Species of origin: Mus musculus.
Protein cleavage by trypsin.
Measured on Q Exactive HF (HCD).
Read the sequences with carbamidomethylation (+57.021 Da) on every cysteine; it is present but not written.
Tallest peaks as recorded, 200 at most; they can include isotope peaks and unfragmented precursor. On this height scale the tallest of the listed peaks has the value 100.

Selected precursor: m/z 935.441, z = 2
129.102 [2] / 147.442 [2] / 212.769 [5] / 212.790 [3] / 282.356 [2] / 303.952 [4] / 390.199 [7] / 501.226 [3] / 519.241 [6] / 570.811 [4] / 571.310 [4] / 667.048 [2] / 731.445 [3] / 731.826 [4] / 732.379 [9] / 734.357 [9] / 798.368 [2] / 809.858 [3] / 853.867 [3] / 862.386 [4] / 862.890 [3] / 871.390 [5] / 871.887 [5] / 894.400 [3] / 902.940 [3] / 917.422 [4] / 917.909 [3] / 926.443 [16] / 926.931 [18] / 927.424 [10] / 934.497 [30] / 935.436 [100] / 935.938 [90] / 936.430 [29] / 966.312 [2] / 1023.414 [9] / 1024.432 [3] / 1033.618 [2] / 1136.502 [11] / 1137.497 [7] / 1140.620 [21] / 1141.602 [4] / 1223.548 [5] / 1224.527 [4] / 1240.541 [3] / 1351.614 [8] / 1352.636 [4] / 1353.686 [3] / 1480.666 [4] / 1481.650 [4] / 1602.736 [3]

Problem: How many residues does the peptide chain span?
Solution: A total of 15 residues.

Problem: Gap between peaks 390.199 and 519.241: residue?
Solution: Difference 129.042, in line with glutamate (E) (residue mass 129.043).

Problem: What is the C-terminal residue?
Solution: Lysine, i.e. K.

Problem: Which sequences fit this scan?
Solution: ETARFECEISKENEK, good

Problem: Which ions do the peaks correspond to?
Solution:
parent(2+)	935.436
parent(2+) iso1	935.938
parent-17(2+)	926.931
parent-18(2+)	926.443
b9	1136.502
b6	734.357
b8	1023.414
b11	1351.614
b9 iso1	1137.497
y3	390.199
y4	519.241
b10	1223.548
b12	1480.666
b12-18(2+)	731.826
b14(2+)	862.386
y4-18	501.226
b14(2+) iso1	862.890
b14-17(2+)	853.867
y1-18	129.102

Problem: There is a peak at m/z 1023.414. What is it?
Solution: What appears at m/z 1023.414 is b8, namely the first 8 residues (ETARFECE), charge 1+.

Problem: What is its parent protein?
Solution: Titin (Ttn, A2ASS6), residues 14178 to 14192.

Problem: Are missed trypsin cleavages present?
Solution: 2; cleavage was missed after R4 and K11.